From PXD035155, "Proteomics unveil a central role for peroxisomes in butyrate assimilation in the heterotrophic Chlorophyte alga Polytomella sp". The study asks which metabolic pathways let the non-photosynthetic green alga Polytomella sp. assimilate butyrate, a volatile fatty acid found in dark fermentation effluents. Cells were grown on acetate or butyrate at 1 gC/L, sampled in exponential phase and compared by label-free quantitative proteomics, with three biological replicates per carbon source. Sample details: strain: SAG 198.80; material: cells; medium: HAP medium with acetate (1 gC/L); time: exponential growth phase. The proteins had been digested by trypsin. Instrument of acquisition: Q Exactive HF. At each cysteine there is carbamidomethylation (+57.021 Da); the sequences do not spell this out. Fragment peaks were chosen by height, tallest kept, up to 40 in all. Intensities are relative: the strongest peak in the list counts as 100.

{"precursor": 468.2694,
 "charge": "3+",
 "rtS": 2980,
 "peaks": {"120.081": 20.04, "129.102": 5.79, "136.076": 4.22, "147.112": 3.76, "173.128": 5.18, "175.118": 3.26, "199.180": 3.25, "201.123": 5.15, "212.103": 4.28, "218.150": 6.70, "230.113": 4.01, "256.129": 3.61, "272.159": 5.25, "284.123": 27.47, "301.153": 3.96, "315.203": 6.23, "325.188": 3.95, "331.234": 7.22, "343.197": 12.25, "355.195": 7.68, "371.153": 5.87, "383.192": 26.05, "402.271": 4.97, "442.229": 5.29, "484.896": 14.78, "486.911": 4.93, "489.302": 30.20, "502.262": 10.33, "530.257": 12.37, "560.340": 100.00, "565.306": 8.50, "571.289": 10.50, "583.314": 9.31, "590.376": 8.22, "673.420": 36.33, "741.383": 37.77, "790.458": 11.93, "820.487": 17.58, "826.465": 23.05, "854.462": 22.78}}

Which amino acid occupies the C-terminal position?
The residue is lysine (K).

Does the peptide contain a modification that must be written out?
None to report.

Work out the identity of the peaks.
120.081 is Imm-F, 129.102 is y1-H2O, 147.112 is y1, 173.128 is a2, 201.123 is b2, 212.103 is ASA-H2O internal, 218.150 is y2, 230.113 is ASA internal, 272.159 is y6-NH3²⁺, 284.123 is PGE internal, 331.234 is y3, 343.197 is LASA internal, 355.195 is b4, 371.153 is SPGE internal, 383.192 is PGEV internal, 402.271 is y4, 489.302 is y5, 530.257 is PGEVF internal, 560.340 is y6, 583.314 is b6, 673.420 is y7, 820.487 is y8

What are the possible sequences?
LSPGEVFLASALAK
How sure: 99%
Other candidates: none found

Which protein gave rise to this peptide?
Uncharacterized protein (PPAR00522_LOCUS5650, A0A7S0YCV8, Polytomella parva), residues 234 to 247.